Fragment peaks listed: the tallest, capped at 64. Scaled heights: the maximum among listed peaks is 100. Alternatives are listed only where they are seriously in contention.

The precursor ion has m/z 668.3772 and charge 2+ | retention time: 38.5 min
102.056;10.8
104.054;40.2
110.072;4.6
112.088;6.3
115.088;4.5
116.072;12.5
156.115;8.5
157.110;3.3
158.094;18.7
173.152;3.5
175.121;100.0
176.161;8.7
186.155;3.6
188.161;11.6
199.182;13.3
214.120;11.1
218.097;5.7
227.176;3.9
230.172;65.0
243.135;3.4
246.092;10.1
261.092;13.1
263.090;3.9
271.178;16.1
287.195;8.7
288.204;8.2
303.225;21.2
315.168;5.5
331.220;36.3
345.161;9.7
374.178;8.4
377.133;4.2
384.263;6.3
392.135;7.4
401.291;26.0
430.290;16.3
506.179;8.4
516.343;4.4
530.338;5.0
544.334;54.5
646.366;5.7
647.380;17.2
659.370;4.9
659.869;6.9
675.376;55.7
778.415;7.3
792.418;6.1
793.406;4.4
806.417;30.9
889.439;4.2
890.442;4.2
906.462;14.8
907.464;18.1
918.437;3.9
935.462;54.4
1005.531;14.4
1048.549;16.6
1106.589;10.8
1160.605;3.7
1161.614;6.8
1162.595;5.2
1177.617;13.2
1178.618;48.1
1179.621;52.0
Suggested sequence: (+229.16)-TVNMMELIR
Confidence in the match: very strong
Mods: a TMT 6/10/11-plex tag on the N-terminus
Chemical formula: C54[13C]4H103N14[15N]O16S2
Intensity explained: 78%
Cleavages seen: 8 of 8
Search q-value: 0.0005
Neutral mass: 1334.740 Da
Order taken from the database: none
Fragment annotation:
102.056;10.8 "imm E"
104.054;40.2 "imm M"
110.072;4.6 "?"
112.088;6.3 "imm R-NH3"
115.088;4.5 "?"
116.072;12.5 "?"
156.115;8.5 "?"
157.110;3.3 "y1-H2O"
158.094;18.7 "y1-NH3"
173.152;3.5 "?"
175.121;100.0 "y1"
176.161;8.7 "?"
186.155;3.6 "?"
188.161;11.6 "?"
199.182;13.3 "internal LI-CO"
214.120;11.1 "internal VN"
218.097;5.7 "internal NM-CO"
227.176;3.9 "internal LI"
230.172;65.0 "tag ion"
243.135;3.4 "internal EL"
246.092;10.1 "internal NM"
261.092;13.1 "internal ME"
263.090;3.9 "internal MM"
271.178;16.1 "y2-NH3"
287.195;8.7 "?"
288.204;8.2 "y2"
303.225;21.2 "a1"
315.168;5.5 "?"
331.220;36.3 "b1"
345.161;9.7 "internal VNM"
374.178;8.4 "internal MEL"
377.133;4.2 "internal NMM"
384.263;6.3 "y3-NH3"
392.135;7.4 "internal MME"
401.291;26.0 "y3"
430.290;16.3 "b2"
506.179;8.4 "internal NMME"
516.343;4.4 "a3"
530.338;5.0 "y4"
544.334;54.5 "b3"
646.366;5.7 "?"
647.380;17.2 "a4"
659.370;4.9 "precursor-H2O 2+"
659.869;6.9 "precursor-NH3 2+"
675.376;55.7 "b4"
778.415;7.3 "?"
792.418;6.1 "y6"
793.406;4.4 "?"
806.417;30.9 "b5"
889.439;4.2 "y7-NH3"
890.442;4.2 "y7-NH3 13C"
906.462;14.8 "y7"
907.464;18.1 "a6"
918.437;3.9 "b6-NH3"
935.462;54.4 "b6"
1005.531;14.4 "y8"
1048.549;16.6 "b7"
1106.589;10.8 "?"
1160.605;3.7 "?"
1161.614;6.8 "?"
1162.595;5.2 "?"
1177.617;13.2 "?"
1178.618;48.1 "?"
1179.621;52.0 "?"

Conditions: A single TMT-labelled proteomics run of an Erwinia sample, apparently testing acquisition settings (Top10 HCD, isolation width 2, stepped collision energy 45, 60 min gradient). The digest was prepared with trypsin. Fragmentation | HCD.